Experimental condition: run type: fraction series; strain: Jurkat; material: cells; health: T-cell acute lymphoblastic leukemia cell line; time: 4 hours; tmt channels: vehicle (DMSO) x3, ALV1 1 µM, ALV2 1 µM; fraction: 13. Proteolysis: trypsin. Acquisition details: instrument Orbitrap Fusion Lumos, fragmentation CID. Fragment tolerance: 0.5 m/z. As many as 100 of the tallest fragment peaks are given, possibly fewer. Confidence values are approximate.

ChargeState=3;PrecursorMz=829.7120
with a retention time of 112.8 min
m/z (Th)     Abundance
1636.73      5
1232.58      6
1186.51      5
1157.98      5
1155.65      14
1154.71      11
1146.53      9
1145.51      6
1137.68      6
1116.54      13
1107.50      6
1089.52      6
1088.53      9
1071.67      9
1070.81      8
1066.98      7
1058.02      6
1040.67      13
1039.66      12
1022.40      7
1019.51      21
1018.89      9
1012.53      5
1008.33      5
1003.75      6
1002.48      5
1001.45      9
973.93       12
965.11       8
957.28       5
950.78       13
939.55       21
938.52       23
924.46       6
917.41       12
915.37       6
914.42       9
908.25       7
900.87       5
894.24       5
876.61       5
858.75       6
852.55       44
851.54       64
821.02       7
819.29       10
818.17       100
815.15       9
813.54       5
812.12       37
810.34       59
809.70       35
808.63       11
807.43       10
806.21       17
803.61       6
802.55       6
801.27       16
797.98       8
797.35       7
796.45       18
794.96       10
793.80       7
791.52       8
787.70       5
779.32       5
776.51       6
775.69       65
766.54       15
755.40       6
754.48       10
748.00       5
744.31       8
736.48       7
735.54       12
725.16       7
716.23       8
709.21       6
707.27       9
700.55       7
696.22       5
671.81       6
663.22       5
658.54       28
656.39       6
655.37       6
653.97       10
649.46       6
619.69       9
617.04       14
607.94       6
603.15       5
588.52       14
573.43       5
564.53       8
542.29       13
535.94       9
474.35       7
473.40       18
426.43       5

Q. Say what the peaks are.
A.
ion	m/z
y5	542.29
y6 +I	655.37
y8 +PV	851.54
y9 +S	938.52
y10 +T	1039.66
y11 +D	1154.71
y13^2 +ST	671.81
y14^2 +G	700.55
y16^2 +SS	787.70
b5	914.42
b6 +S	1001.45
b7 +S	1088.53
b8 +G	1145.51
b9 +S	1232.58
b9^2	617.04
b12^2 +TDT	775.69
b13 +S	1636.73
b16^2 +PVI	973.93
b10-18^2	658.54
b12-18^2	766.54
b13-18^2	809.70
y7 or b4	754.48
y8 13C	852.55
b5 13C	915.37
b6 13C	1002.48
b7 13C	1089.52

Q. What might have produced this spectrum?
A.
* (+229.16)-METYC(+57.02)SSGSTDTSPVIDAVTH	99%

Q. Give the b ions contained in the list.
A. b5, b6, b7, b8, b9, b12, b13 and b16.

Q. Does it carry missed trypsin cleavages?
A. Zero.

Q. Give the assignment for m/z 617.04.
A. m/z 617.04 is labelled b9^2, which refers to the first 9 residues (METYCSSGS), charge 2+.

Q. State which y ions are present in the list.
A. y5, y6, y8, y9, y10, y11, y13, y14 and y16.